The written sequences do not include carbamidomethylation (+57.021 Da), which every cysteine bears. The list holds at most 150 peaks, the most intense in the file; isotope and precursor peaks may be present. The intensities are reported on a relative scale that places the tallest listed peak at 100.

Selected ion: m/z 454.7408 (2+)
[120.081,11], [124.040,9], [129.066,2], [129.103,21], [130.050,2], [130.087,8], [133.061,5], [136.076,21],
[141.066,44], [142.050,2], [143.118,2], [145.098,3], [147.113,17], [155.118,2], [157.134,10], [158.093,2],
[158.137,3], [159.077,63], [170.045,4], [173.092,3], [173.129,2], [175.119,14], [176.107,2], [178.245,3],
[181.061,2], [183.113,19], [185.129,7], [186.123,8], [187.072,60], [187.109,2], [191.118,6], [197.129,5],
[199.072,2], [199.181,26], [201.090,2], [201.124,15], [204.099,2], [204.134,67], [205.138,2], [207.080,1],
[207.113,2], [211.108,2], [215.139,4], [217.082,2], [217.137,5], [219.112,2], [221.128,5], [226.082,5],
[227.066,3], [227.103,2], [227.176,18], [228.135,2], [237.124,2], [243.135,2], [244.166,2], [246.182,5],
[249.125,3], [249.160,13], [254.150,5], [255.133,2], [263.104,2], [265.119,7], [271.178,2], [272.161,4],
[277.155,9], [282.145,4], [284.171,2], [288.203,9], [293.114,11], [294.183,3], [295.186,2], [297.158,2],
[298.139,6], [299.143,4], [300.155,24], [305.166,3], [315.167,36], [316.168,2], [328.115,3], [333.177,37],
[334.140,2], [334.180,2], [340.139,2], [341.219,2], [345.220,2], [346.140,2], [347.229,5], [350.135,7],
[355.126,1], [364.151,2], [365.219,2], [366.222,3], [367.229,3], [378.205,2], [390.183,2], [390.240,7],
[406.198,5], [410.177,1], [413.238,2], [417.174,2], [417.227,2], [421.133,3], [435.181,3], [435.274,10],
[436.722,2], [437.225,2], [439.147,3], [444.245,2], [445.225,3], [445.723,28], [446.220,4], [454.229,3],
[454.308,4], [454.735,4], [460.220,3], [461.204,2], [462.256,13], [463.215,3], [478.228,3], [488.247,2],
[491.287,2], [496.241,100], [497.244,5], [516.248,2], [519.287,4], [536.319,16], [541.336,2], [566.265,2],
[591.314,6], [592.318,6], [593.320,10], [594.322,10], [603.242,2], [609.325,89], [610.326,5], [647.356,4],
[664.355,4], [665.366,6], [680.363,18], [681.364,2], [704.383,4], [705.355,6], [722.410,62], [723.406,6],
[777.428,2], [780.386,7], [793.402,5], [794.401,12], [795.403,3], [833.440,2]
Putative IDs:
1. GELLYEGK (0.99)
Monoisotopic mass: 907.4651 Da; Backbone bonds with an ion: 6 of 7; Precursor neutral mass: 907.467 Da
Fragment matches: y1-H2O at 129.103, y1-NH3 at 130.087, imm(Y) at 136.076, y1 at 147.113, a2 at 159.077, y2-H2O at 186.123, b2 at 187.072, y2-NH3 at 187.109, int LL-CO at 199.181, y2 at 204.134, y2 13C at 205.138, int EL-CO at 215.139, int LL at 227.176, int EL at 243.135, int LY-CO at 249.160, int YE-CO at 265.119, a3 at 272.161, int LY at 277.155, b3-H2O at 282.145, int YE at 293.114, b3 at 300.155, y5++ at 305.166, y3-H2O at 315.167, y3-H2O 13C at 316.168, y3 at 333.177, y3 13C at 334.180, int YEG at 350.135, int LLY at 390.240, int LYE at 406.198, b4 at 413.238, y7-H2O++ at 417.227, y4-H2O at 478.228, y4 at 496.241, y4 13C at 497.244, y5-H2O at 591.314, y5 at 609.325, y5 13C at 610.326, y6 at 722.410, y7-H2O at 833.440

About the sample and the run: The sample was obtained from Moorella thermoacetica ATCC 39073. The sample: strain: ATCC 39073. The proteins had been digested by trypsin. Data were collected with HCD fragmentation on Orbitrap Fusion Lumos.